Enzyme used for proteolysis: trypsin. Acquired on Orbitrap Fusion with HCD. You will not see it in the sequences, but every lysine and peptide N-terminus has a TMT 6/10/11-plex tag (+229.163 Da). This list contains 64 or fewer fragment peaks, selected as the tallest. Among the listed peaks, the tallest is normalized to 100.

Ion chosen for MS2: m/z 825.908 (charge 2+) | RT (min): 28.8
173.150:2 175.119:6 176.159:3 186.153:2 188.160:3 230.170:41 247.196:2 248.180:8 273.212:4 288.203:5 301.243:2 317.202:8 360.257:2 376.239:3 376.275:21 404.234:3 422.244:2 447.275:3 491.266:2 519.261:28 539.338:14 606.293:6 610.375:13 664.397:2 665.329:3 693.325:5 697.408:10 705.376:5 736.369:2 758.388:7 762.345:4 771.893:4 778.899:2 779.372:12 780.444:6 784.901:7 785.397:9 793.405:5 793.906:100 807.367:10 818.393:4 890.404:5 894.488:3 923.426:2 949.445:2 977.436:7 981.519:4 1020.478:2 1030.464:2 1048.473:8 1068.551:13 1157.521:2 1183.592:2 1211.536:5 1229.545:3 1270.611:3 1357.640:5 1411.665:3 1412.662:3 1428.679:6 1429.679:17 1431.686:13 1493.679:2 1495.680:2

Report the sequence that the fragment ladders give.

Precursor m/z 825.908 at 2+ works out to 1649.801 Da neutral mass.

The y series goes from the C-terminus, and its starting value is water plus a proton (19.018):
y1 376.275: +357.257 = K(+229.16)
y2 539.338: +163.063 = Y
y3 610.375: +71.037 = A
y4 697.408: +87.033 = S
From the end of the y ladder to the whole peptide (MH+): 953.40 = a gap that this step does not resolve

The b ladder begins at 1.007 (a proton) and is read from the N-terminus:
b1 317.202: +316.195 = S with the terminal +229.16
b2 404.234: +87.032 = S
b3 519.261: +115.027 = D
b4 606.293: +87.032 = S
b5 693.325: +87.032 = S
b6 807.367: +114.042 = N

b 807.367 plus y 697.408 differs from the neutral mass plus two protons by 147.04 = M(+15.99)

Matched peptide: SSDSSNM[Oxidation]SAYK. Calculated mass: 1649.797 Da.

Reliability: near certain
Ion assignments:
230.170 tag ion
317.202 b1
376.239 a2
376.275 y1
404.234 b2
491.266 a3
519.261 b3
539.338 y2
606.293 b4
610.375 y3
665.329 a5
693.325 b5
697.408 y4
779.372 a6
780.444 y5-64
793.906 parent-64^2
807.367 b6
890.404 b7-64
894.488 y6-64
977.436 b8-64
981.519 y7-64
1048.473 b9-64
1068.551 y8-64
1211.536 b10-64
1270.611 y10-64